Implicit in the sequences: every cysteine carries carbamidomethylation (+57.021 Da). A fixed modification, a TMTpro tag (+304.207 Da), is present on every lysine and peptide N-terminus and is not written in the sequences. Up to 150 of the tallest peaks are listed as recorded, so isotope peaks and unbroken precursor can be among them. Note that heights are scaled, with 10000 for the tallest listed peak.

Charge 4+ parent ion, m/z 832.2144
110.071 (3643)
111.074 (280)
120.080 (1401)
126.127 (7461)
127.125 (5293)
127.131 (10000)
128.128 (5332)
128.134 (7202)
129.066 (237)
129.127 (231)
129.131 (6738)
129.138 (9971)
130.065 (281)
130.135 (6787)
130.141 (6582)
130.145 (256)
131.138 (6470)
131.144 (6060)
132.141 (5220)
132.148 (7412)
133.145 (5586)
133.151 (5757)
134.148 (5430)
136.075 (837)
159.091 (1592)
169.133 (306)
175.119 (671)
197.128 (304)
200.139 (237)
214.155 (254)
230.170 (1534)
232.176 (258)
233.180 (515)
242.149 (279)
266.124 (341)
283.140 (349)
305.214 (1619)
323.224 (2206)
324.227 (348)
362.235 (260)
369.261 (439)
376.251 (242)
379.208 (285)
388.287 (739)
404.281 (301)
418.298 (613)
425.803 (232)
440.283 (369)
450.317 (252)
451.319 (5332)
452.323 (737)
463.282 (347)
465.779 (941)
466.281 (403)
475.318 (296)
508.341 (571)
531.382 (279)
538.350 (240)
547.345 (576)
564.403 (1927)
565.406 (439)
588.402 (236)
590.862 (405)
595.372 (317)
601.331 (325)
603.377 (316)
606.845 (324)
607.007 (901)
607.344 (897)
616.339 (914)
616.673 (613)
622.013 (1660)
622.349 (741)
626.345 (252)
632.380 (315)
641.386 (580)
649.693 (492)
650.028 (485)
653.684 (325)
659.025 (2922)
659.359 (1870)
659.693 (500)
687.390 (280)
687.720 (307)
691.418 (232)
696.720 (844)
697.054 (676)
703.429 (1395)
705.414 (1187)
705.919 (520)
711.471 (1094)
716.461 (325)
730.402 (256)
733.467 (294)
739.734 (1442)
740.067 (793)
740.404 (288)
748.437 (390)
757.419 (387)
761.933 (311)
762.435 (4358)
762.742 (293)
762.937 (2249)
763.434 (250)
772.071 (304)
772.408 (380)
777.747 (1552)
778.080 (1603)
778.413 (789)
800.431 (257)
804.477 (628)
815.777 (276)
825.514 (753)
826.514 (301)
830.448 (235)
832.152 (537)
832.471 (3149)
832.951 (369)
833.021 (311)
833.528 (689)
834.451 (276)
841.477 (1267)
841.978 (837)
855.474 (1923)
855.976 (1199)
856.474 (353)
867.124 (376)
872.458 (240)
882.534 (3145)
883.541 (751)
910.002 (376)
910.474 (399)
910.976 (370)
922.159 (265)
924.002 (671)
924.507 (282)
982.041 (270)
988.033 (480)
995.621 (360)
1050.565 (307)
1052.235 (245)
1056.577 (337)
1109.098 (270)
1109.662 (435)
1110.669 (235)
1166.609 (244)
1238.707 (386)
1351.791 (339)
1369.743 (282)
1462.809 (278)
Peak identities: y1 451.319, y2 564.403, y3 711.471, y4 825.514, y5 882.534, y6 995.621, y7 1109.662, y8 1238.707, y9 1351.791, b1++ 369.261, b2++ 425.803, b4++ 547.345, b5++ 590.862, b6++ 641.386, b7++ 705.414, b8++ 762.435, b9++ 855.474, b10++ 924.002, b10+++ 616.339, b11++ 988.033, b11+++ 659.025, b12+++ 696.720, b13++ 1109.098, b13+++ 739.734, b14+++ 777.747, b16+++ 834.451, b17+++ 872.458, y10-NH3 1462.809, b6-H2O++ 632.380, int. QL-CO 214.155, int. QL 242.149, int. HQ 266.124, int. HQL 379.208, H immonium 110.071, F immonium 120.080, W immonium 159.091, intact tag 305.214, reporter 126.127, reporter 127.125, reporter 127.131, reporter 128.128, reporter 128.134, reporter 129.127, reporter 129.131, reporter 129.138, reporter 130.135, reporter 130.141, reporter 130.145, reporter 131.138, reporter 131.144, reporter 132.141, reporter 132.148, reporter 133.145, reporter 133.151, reporter 134.148, H immonium M+1 111.074, y1 M+1 452.323, y2 M+1 565.406, b10+++ M+1 616.673, b11+++ M+1 659.359, b11+++ M+2 659.693, b12+++ M+1 697.054, b7++ M+1 705.919, b13+++ M+1 740.067, b13+++ M+2 740.404, b8++ M+1 762.937, b8++ M+2 763.434, b14+++ M+1 778.080, b14+++ M+2 778.413, y4 M+1 826.514, b9++ M+1 855.976, b9++ M+2 856.474, y5 M+1 883.541, b10++ M+1 924.507, y7 M+1 1110.669
Top candidate: KINESTQNWHQLENIGNFIK - 99%
Calculated mass: 3324.8400 Da
Error: -3.5 ppm
Bonds covered: 18 of 19
Protein: Calponin-1 (CNN1, P51911)
Taxon: Homo sapiens
Observed mass: 3324.828 Da

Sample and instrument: The analysed material came from Homo sapiens. The protein sample was treated with trypsin for digestion. Instrument: Orbitrap Exploris 480 (fragmentation by HCD).